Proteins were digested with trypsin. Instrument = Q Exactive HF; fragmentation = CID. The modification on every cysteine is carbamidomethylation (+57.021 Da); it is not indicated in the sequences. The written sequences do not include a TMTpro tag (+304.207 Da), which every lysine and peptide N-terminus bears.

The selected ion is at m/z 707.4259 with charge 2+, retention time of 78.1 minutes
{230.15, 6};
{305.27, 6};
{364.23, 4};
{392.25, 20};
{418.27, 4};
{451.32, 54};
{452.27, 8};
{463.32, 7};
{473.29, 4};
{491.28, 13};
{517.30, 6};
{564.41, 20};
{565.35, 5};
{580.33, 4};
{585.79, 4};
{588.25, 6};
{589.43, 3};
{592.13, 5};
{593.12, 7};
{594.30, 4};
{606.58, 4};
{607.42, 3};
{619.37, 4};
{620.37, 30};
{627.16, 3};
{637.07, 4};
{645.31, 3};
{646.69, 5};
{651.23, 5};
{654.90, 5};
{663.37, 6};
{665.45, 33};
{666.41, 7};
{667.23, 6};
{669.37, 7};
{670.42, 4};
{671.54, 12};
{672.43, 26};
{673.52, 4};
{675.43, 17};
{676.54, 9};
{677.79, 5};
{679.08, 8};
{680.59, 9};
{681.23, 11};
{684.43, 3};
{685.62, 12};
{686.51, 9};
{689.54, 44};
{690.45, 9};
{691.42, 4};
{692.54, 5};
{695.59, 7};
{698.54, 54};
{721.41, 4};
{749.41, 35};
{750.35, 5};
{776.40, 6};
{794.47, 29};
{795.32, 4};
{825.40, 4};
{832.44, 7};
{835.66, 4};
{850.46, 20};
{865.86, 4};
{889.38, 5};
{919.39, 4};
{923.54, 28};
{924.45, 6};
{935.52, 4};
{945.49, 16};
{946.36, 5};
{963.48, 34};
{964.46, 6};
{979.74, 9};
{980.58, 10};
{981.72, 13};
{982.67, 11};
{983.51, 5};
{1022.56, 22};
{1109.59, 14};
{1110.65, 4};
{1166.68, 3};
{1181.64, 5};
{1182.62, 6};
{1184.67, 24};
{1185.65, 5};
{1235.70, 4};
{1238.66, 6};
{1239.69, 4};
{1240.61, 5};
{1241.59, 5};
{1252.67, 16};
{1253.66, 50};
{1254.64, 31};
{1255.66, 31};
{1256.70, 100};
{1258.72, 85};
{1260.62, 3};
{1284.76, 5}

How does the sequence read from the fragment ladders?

The 2+ precursor ion, m/z 707.4259, has neutral mass 1412.837 Da.

Take water plus a proton (19.018) as the start and read the y series from the C-terminus:
y1 451.32: +432.30 = K(+304.21)
y2 564.41: +113.09 = L/I
y3 665.45: +101.04 = T
y5 923.54: +258.09 = tentatively E + E
Intact peptide (MH+) less the final y ion: 490.30 = a mass that would fit W, or S + V, after taking off the terminal +304.21

The b-ion series, read from the N-terminus, with a start of 1.007 (one proton):
b1 392.25: +391.24 = S with the terminal +304.21
b3 620.37: +228.12 = a mass that would fit D + L/I, or E + V
b4 749.41: +129.04 = E
b5 850.46: +101.05 = T
Remaining mass between the last b ion and MH+ - H2O: 545.37 = a mass that would fit K(+304.21) + L/I

Across the two ladders, b 392.25 to the complement of y 923.54: 99.06 = V
Across the two ladders, b 620.37 to the complement of y 923.54: 129.06 = E

Record: peptide SVEETLK, matched; mass 1412.837 Da, calculated. The ladders do not distinguish L from I.

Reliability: very strong
Peak assignments: {"392.25": "b1", "451.32": "y1", "463.32": "a2", "473.29": "b2-H2O", "564.41": "y2", "620.37": "b3", "665.45": "y3", "721.41": "a4", "749.41": "b4", "794.47": "y4", "832.44": "b5-H2O", "850.46": "b5", "923.54": "y5", "945.49": "b6-H2O"}